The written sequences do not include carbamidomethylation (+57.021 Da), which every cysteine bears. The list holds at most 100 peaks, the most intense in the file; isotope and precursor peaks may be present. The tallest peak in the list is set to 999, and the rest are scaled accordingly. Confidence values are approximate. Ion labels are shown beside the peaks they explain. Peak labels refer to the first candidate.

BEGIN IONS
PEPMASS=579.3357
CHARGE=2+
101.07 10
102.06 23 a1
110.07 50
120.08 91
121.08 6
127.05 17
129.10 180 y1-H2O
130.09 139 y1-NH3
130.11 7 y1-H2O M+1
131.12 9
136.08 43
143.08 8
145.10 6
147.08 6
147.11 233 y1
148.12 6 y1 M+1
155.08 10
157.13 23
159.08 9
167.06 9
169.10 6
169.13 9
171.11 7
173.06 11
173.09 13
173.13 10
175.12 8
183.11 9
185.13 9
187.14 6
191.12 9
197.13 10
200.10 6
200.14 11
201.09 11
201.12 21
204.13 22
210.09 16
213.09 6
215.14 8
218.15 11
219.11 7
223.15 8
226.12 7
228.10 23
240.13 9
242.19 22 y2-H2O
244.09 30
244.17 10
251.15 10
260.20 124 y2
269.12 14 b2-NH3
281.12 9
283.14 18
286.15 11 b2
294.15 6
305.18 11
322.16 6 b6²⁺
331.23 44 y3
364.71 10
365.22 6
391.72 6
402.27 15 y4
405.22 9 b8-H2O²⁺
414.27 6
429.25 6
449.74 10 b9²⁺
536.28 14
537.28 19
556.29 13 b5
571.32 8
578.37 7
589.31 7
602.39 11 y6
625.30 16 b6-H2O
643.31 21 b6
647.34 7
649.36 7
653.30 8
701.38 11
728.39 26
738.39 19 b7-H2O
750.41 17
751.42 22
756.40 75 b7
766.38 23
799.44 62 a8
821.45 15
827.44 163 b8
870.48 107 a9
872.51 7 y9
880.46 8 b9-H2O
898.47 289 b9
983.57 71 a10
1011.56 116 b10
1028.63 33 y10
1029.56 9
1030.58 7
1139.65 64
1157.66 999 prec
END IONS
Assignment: ERNGVSLAALK
Confidence: 0.99
Next best: none close
Mods: none | Theoretical neutral mass: 1156.6564 Da | Matched intensity: 75% | Backbone bonds with an ion: 8 of 10 | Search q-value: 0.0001 | Measured neutral mass: 1156.657 Da

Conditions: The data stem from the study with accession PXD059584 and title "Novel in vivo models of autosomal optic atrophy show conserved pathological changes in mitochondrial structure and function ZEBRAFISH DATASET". Sample from Danio rerio. Conditions of this sample: material: larval heads. Digestion of the proteins employed trypsin. These spectra were measured on Q Exactive. Fragment m/z values are singly charged equivalents where a charge could be assigned, and as recorded otherwise.